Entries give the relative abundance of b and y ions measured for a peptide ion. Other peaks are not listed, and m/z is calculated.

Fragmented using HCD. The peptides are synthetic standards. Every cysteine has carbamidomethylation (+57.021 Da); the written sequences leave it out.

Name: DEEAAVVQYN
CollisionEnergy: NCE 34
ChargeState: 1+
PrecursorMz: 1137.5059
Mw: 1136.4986
mz: [133.061,245.077,296.124,374.119,424.183,445.157,516.194,523.251,615.262,714.330,842.389,1005.452]
intensity: [18,27,28,41,7,64,100,3,47,6,1,1]
annotation: ["y1","b2","y2","b3","y3","b4","b5","y4","b6","b7","b8","b9"]

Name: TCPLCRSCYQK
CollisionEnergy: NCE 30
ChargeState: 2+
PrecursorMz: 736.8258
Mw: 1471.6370
mz: [147.113,262.086,606.287,686.302,1001.429,1198.480,1211.566,1326.539]
intensity: [10,33,100,16,5,11,78,5]
annotation: ["y1","b2","y9²⁺","y10²⁺","y7","b9","y9","b10"]

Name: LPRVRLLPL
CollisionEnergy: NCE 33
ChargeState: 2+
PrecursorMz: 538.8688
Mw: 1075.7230
mz: [132.102,211.144,229.155,311.711,342.239,367.245,368.253,424.795,433.800,473.321,482.327,611.424,622.415,710.492,848.583,963.646]
intensity: [5,5,61,9,3,2,7,21,9,5,100,2,2,6,1,1]
annotation: ["y1","b2","y2","b5²⁺","y3","b3","b6²⁺","b7²⁺","y7²⁺","b8²⁺","y8²⁺","y5","b5","y6","b7","y8"]

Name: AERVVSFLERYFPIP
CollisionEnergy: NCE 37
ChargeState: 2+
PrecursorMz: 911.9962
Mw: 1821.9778
mz: [116.071,201.087,357.188,555.325,594.330,749.396,789.425,792.440,797.922,811.956,854.464,902.509,1031.552,1268.667,1367.736,1466.804]
intensity: [73,74,100,43,87,20,75,66,21,91,64,62,51,63,57,55]
annotation: ["y1","b2","b3","b5","b10²⁺","b12²⁺","b7","y6","b13²⁺","y13²⁺","b14²⁺","b8","b9","y10","y11","y12"]

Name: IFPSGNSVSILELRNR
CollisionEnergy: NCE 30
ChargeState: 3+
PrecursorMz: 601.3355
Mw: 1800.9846
mz: [175.119,261.160,279.677,500.799,558.347,593.849,650.870,679.381,722.897,771.423,844.958,1002.525]
intensity: [2,7,1,2,1,2,2,16,32,100,3,3]
annotation: ["y1","b2","y4²⁺","y8²⁺","y4","y10²⁺","y11²⁺","y12²⁺","y13²⁺","y14²⁺","y15²⁺","b10"]